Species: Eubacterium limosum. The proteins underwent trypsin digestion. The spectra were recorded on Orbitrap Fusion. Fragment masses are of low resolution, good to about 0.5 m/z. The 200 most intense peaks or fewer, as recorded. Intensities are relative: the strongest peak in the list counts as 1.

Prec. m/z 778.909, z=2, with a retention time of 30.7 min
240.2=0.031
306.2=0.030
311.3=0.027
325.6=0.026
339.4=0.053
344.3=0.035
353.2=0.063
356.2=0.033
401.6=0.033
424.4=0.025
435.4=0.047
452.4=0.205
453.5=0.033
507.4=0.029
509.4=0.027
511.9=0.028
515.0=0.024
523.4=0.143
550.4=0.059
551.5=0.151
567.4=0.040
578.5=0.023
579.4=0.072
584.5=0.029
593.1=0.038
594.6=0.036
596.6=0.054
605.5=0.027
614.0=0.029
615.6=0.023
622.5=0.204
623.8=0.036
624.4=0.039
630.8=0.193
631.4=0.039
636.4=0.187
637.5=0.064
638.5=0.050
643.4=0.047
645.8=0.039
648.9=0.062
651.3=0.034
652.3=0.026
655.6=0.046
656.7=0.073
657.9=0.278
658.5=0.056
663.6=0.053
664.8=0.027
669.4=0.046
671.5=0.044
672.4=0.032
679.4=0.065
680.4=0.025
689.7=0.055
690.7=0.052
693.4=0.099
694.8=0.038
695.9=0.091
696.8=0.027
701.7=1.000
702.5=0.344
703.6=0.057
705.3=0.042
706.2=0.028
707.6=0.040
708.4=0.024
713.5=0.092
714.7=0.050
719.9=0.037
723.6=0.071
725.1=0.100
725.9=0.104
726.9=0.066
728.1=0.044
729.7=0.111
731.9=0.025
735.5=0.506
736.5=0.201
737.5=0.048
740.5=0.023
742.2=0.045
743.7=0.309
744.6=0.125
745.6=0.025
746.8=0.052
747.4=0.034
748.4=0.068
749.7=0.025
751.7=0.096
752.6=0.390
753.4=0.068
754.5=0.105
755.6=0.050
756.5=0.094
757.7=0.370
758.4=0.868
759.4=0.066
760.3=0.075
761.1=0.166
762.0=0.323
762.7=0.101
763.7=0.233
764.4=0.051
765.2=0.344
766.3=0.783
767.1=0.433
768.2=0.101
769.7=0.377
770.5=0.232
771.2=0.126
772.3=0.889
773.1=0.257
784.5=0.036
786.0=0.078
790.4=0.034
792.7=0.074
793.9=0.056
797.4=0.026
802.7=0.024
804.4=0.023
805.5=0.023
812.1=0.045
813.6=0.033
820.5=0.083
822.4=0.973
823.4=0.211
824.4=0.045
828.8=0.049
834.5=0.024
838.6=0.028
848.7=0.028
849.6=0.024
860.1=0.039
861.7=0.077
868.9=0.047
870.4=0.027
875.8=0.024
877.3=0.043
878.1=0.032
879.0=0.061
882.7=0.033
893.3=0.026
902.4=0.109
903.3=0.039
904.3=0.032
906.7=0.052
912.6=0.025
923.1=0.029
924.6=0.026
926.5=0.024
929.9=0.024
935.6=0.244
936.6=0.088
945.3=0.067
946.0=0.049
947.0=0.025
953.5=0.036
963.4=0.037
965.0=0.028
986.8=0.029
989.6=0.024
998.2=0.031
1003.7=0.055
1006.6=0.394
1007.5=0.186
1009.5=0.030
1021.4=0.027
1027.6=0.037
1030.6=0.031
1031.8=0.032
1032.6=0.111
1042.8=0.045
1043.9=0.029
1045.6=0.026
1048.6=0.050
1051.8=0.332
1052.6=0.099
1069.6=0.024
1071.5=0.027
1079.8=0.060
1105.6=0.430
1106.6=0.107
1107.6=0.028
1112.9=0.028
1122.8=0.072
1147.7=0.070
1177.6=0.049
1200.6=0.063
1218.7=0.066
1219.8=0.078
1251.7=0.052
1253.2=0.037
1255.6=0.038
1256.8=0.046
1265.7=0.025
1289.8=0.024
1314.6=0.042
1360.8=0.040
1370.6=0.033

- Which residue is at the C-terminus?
  R = arginine.

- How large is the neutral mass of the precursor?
  Mass (neutral) 1555.803 Da, computed as (m/z − 1.00728) × 2.

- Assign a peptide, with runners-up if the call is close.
  VPAAIVALGNTDEMR (very high)

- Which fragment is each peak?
  822.4 y7 | 735.5 b8 | 1105.6 y10 | 1006.6 y9 | 769.7 precursor-H2O²⁺ | 765.2 y6 | 935.6 y8 | 823.4 y7 isotope | 452.4 b5 | 622.5 b7 | 736.5 b8 isotope | 636.4 y12-H2O²⁺ | 1007.5 y9 isotope | 551.5 b6 | 523.4 a6 | 729.7 y14²⁺ | 1106.6 y10 isotope | 936.6 y8 isotope | 1122.8 b12 | 1218.7 y11 | 550.4 y4 | 1251.7 b13 | 906.7 b10 | 1360.8 y13 | 651.3 y5 | 747.4 y6-H2O | 453.5 b5 isotope | 306.2 y2 | 311.3 a4 | 424.4 a5 | 1289.8 y12

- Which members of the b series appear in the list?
  b5, b6, b7, b8, b10, b12 and b13.

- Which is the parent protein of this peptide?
  Nitroreductase family protein (B2M23_16820, A0AAC9QWV9), residues 69 to 83 (not unique: other genes encoding it, 1).